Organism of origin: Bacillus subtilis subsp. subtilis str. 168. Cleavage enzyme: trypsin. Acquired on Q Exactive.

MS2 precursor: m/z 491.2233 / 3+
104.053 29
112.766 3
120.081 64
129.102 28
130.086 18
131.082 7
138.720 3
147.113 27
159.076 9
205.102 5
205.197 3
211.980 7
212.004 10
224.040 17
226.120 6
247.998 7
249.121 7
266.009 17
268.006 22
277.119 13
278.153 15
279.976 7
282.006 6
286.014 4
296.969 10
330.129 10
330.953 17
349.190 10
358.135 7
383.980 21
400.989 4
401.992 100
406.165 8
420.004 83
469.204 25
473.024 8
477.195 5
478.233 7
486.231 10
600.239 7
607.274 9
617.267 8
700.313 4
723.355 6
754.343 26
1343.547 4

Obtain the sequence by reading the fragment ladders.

For precursor m/z 491.2233 and charge 3+: neutral mass 1470.648 Da.

y fragments, read from the C-terminus, starting with one water and one proton (19.018):
y1 147.113: +128.095 = K
y2 278.153: +131.040 = M
y3 349.190: +71.037 = A
y4 478.233: +129.043 = E
y5 607.274: +129.041 = E
y6 754.343: +147.069 = F
y 1343.547: +589.204 = an unread stretch
Last y ion to MH+: 128.11 = K

b series, read from the N-terminus, starting from a proton (1.007):
b 486.231: +485.224 = an unread stretch
b 617.267: +131.036 = M

Between the cleavages of b 486.231 and y 1343.547, by the precursor mass: 357.12 = an unread stretch
Between the cleavages of b 617.267 and y 754.343, by the precursor mass: 101.05 = T

Together the steps give K<gap 357.12>MTFEEAMK, with each open stretch written as its mass.

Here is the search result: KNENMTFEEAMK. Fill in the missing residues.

357.12 Da is NEN, whose residues add up to 357.128.
Calculated mass 1470.648 Da; observed 1470.648 Da.

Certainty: confident, 99%
Fragment assignments:
120.08,imm F
104.05,imm M
129.10,y1-H2O+
147.11,y1+
754.34,y6+
469.20,b4-NH3+
130.09,y1-NH3+
278.15,y2+
486.23,b4+
349.19,y3+
330.13,int. EEA
607.27,y5+
617.27,b5+
478.23,y4+
358.14,int. NEN
600.24,b5-NH3+
226.12,b2-NH3+
477.20,int. FEEA
700.31,b6-H2O+
1343.55,y11+